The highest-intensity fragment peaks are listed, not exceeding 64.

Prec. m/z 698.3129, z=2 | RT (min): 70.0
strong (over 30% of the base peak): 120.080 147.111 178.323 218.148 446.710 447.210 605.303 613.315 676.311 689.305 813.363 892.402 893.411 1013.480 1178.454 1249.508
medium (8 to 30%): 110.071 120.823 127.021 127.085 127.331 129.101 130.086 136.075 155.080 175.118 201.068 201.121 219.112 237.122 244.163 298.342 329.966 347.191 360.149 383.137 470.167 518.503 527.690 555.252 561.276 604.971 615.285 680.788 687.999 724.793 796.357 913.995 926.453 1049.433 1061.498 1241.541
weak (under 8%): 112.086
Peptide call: GPC[Nethylmaleimide]SIHDVDEAK [99%]
Formula: C58H90N16O22S
Cleavages seen: 9 of 11
Precursor neutral mass: 1394.611 Da
Order taken from the database: G1-P2, V8-D9
Fragment assignments: y1 147.111; y2 218.148; y3 347.191; y5 561.276; y6 676.311; y7 813.363; y8 926.453; y9 1013.480; y10 1241.541; b2 155.080; b3 383.137; b4 470.167; b9 1049.433; b11 1249.508; y1-H2O 129.101; y1-NH3 130.086; y2-NH3 201.121; a2 127.085; precursor-H2O++ 689.305; imm H 110.071

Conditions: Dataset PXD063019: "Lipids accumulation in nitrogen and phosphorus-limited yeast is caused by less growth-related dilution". Species in the dataset: Yarrowia lipolytica and Rhodotorula toruloides. Sample conditions: strain: IFO0880; material: cells; method: label-free data-dependent acquisition, Orbitrap Fusion Lumos. Cleavage enzyme: trypsin. The experiment used HCD for fragmentation.